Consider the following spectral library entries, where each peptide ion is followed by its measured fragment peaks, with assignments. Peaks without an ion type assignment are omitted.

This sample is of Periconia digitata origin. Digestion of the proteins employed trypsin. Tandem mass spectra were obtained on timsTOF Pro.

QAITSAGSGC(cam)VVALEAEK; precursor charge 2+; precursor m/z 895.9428
313.181 0.012 [b3]
476.230 0.024 [y4]
483.248 0.011 [b5-H2O]
554.285 0.018 [b6-H2O]
572.299 0.016 [b6]
589.312 0.028 [y5]
612.300 0.015 [b7-NH3]
629.325 0.010 [b7]
660.352 0.043 [y6]
689.325 0.014 [y14 2+]
716.351 0.020 [b8]
759.419 0.033 [y7]
858.485 0.021 [y8]
1032.463 0.017 [b11]
1075.549 0.034 [y10]
1162.583 0.019 [y11]
1219.589 0.080 [y12]
1290.627 0.022 [y13]
1315.666 0.014 [b14]
1377.655 0.031 [y14]
1478.706 0.077 [y15]
1591.782 0.035 [y16]
1790.884 1.000 [p]
ID confidence: 99%

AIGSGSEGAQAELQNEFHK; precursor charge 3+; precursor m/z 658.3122
284.166 0.011 [y2]
560.278 0.017 [y4]
641.278 0.012 [b8-H2O]
712.322 0.011 [b9-H2O]
730.328 0.013 [b9]
785.356 0.021 [y6-NH3]
802.379 0.073 [y6]
840.383 0.010 [b10-H2O]
858.379 0.011 [b10]
915.461 0.067 [y7]
1044.501 0.072 [y8]
1115.541 0.087 [y9]
1226.575 0.011 [y10-NH3]
1243.597 0.065 [y10]
1371.668 0.103 [y12]
1500.707 0.071 [y13]
1587.722 0.072 [y14]
1627.733 0.030 [y15-NH3]
1644.740 0.171 [y15]
1731.777 0.138 [y16]
1770.784 0.142 [y17-H2O]
1788.800 1.000 [y17]
1901.870 0.056 [y18]
ID confidence: 99%